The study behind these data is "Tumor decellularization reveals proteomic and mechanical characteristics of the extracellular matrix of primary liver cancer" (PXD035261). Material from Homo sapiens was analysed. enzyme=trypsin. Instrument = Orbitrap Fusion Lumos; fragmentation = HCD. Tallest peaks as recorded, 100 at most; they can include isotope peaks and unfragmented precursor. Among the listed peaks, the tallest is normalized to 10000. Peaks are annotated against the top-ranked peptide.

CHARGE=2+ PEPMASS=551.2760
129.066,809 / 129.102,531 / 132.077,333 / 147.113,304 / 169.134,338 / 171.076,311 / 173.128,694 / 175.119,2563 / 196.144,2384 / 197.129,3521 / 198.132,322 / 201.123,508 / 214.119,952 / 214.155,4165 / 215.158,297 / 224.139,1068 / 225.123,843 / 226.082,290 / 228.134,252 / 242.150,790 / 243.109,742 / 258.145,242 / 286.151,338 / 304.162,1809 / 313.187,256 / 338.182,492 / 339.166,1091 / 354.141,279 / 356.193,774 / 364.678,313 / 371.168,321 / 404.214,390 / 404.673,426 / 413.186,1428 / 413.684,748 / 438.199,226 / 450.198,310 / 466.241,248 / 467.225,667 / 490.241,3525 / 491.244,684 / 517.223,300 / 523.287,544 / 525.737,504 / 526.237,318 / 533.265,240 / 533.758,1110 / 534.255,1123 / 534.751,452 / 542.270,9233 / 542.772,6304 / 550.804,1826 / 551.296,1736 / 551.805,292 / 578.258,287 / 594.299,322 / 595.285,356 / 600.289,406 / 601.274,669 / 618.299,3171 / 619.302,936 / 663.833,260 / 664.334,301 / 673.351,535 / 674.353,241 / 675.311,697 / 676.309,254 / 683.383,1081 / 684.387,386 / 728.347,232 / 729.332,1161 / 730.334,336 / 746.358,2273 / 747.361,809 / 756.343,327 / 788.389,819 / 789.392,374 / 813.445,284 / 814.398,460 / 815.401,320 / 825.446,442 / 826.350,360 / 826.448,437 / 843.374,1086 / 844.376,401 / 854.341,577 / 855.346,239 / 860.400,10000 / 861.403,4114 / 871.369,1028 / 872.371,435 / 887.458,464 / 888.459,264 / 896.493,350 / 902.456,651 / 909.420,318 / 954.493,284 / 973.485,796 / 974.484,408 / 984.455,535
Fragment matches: y1 = 175.119 | y2 = 304.162 | y3 = 490.241 | y4 = 618.299 | y5 = 746.358 | y6 = 860.400 | y7 = 973.485 | b2 = 242.150 | b3 = 356.193 | y2-H2O = 286.151 | y4-H2O = 600.289 | y4-NH3 = 601.274 | y5-H2O = 728.347 | y5-NH3 = 729.332 | y5-H2O(2+) = 364.678 | y6-NH3 = 843.374 | b2-H2O = 224.139 | b2-NH3 = 225.123 | b3-H2O = 338.182 | b3-NH3 = 339.166 | b4-H2O = 466.241 | b4-NH3 = 467.225 | b5-H2O = 594.299 | b5-NH3 = 595.285 | b7-H2O = 909.420 | a2 = 214.155 | p-H2O(2+) = 542.270 | IN internal = 228.134 | NQ internal = 243.109 | NQQ internal = 371.168 | a2 13C = 215.158 | y3 13C = 491.244 | p-H2O(2+) 13C = 542.772 | y4 13C = 619.302 | y5-NH3 13C = 730.334 | y5 13C = 747.361 | y6-NH3 13C = 844.376 | y6 13C = 861.403 | y7 13C = 974.484
Possible sequences:
1) QINQQWER	99%
Mods: none; Calculated mass: 1100.5363 Da; Share of listed intensity explained: 64%; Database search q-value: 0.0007; Species: Homo sapiens